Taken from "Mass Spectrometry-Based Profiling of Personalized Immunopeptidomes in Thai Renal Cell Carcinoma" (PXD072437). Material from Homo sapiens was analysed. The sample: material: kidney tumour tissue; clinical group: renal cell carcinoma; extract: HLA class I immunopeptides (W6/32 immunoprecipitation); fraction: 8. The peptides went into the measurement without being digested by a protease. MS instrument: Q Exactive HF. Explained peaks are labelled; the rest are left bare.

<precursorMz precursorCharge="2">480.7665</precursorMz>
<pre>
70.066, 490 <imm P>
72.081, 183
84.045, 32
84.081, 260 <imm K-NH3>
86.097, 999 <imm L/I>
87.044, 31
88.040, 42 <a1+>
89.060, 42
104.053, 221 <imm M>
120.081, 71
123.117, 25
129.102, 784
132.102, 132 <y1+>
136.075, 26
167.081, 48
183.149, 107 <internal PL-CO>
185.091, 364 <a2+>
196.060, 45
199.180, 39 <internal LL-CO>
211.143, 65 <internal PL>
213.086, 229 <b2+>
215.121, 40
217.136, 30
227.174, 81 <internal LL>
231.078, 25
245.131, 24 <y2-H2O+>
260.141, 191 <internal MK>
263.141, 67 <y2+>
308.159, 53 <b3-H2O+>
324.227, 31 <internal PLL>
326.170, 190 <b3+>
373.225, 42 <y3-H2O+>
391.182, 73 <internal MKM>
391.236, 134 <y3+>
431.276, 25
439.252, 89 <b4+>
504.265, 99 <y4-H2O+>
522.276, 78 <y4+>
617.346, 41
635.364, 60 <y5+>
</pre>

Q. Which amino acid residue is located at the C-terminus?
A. L/I = leucine or isoleucine.

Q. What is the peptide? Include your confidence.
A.
#1 DPLLMKMI (very strong)

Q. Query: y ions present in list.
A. y1, y2, y3, y4 and y5.